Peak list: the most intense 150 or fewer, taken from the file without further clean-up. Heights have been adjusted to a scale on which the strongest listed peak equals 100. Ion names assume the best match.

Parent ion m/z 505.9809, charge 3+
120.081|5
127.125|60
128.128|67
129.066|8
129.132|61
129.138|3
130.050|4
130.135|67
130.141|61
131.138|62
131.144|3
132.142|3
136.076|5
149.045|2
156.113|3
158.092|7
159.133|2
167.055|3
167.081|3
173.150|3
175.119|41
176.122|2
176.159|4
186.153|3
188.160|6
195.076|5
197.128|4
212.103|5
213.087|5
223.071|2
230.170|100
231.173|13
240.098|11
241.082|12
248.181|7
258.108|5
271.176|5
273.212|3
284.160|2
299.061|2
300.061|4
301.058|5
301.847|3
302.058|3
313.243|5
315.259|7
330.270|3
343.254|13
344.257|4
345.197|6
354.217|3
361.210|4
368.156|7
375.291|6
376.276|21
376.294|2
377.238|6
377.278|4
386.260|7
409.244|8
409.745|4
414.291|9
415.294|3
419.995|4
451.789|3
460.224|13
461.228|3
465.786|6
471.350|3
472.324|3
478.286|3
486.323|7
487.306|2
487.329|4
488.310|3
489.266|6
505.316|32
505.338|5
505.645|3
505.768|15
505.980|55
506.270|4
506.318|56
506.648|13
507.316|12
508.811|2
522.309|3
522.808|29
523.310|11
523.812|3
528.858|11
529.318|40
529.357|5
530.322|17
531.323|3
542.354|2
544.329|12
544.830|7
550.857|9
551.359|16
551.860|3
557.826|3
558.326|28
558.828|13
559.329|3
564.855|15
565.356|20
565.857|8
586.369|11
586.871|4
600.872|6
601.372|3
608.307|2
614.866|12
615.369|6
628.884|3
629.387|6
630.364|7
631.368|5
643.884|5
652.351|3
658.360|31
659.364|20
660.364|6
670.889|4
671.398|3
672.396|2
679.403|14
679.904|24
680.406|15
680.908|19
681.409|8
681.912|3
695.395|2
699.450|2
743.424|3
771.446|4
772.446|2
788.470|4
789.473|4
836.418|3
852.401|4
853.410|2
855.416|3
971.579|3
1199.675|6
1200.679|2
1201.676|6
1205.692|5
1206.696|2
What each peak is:
m/z 175.119: y1
m/z 472.324: y4
m/z 586.369: y5
m/z 699.450: y6
m/z 528.858: y7++
m/z 345.197: b1
m/z 460.224: b2
m/z 409.244: b3++
m/z 465.786: b4++
m/z 522.808: b5++
m/z 558.326: b6++
m/z 614.866: b7++
m/z 158.092: y1-NH3
m/z 271.176: y2-NH3
m/z 505.980: prec+++
m/z 230.170: cleaved tag
m/z 127.125: tag reporter
m/z 128.128: tag reporter
m/z 129.132: tag reporter
m/z 129.138: tag reporter
m/z 130.135: tag reporter
m/z 130.141: tag reporter
m/z 131.138: tag reporter
m/z 131.144: tag reporter
m/z 132.142: tag reporter iso1
m/z 176.122: y1 iso1
m/z 231.173: cleaved tag iso1
m/z 409.745: b3++ iso1
m/z 461.228: b2 iso1
m/z 506.318: prec+++ iso1
m/z 506.648: prec+++ iso2
m/z 523.310: b5++ iso1
m/z 523.812: b5++ iso2
m/z 529.357: y7++ iso1
m/z 558.828: b6++ iso1
m/z 559.329: b6++ iso2
m/z 615.369: b7++ iso1
ID: [+229.1629]-DDK[+229.1629]INALLR [near certain]
Elemental formula: C61[13C]8H120N16[15N]2O19
Share of listed intensity explained: 53%
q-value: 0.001
Protein: Ribosomal protein L7 (RPL7, A0A0H4PMS4)
Position in protein: 110-118
Neutral mass: 1514.921 Da

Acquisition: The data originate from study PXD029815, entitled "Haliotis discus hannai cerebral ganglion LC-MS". The sample is from Haliotis discus hannai. Sample conditions: run type: fraction series; material: cerebral ganglion; time of day: 00:00 (group D) and 12:00 (group L) mixed in TMT set. Cleavage enzyme: trypsin. Instrument: LTQ FT, HCD.